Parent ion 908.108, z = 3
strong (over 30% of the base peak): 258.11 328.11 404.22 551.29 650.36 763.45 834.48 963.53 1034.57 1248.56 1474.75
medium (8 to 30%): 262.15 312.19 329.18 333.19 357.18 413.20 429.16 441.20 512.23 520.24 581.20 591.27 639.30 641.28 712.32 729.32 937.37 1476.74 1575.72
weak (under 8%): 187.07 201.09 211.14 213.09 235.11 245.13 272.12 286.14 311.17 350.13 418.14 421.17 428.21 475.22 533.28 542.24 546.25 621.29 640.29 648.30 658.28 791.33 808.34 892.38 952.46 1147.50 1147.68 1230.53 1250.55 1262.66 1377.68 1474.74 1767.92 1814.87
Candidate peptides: {"ADAVYAGC[Carbamidomethyl]EPLTPDDIAEAIVFAASR": "high, 99%"}
PTMs: carbamidomethylation on C8; Molecular formula: C119H184N30O41S; Bonds covered: 20 of 25; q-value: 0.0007; Measured neutral mass: 2721.302 Da; Order taken from the database: A1-D2, P10-L11, P13-D14, D15-I16, S25-R26
Annotated peaks:
262.15	y2
333.19	y3
404.22	y4
551.29	y5
650.36	y6
763.45	y7
834.48	y8
963.53	y9
1034.57	y10
1262.66	y12
1474.75	y14
187.07	b2
258.11	b3
357.18	b4
520.24	b5
591.27	b6
648.30	b7
808.34	b8
937.37	b9
1147.50	b11
1248.56	b12
245.13	y2-NH3
533.28	y5-H2O
1767.92	y17-H2O
1230.53	b12-H2O
329.18	a4
201.09	int(AE)
211.14	int(PL)
213.09	int(PD)
235.11	int(YA)
272.12	int(AEA)
286.14	int(DAV)
312.19	int(PLT)
328.11	int(PDD)
418.14	int(AGC[Carbamidomethyl]E)
429.16	int(TPDD)
441.20	int(PDDI)
512.23	int(PDDIA)
639.30	int(PLTPDD)
641.28	int(PDDIAE)

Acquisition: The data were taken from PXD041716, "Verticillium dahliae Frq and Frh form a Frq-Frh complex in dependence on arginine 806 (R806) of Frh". The analysed material came from Verticillium dahliae JR2. Mycelia grown 2 days in simulated xylem medium in light; GFP-trap pull-down; chloroform-methanol extraction; trypsin digestion with RapiGest; StageTip cleanup; LC-MS/MS on Q Exactive HF (HCD); MaxQuant/Perseus label-free analysis. Sample details: strain: JR2; material: mycelium; medium: simulated xylem medium; time: 2 days; extract: GFP pull-down eluate. The proteins had been digested by trypsin. Instrument used: Q Exactive HF. Fragments with a clear isotope pattern were recalculated as singly charged ions.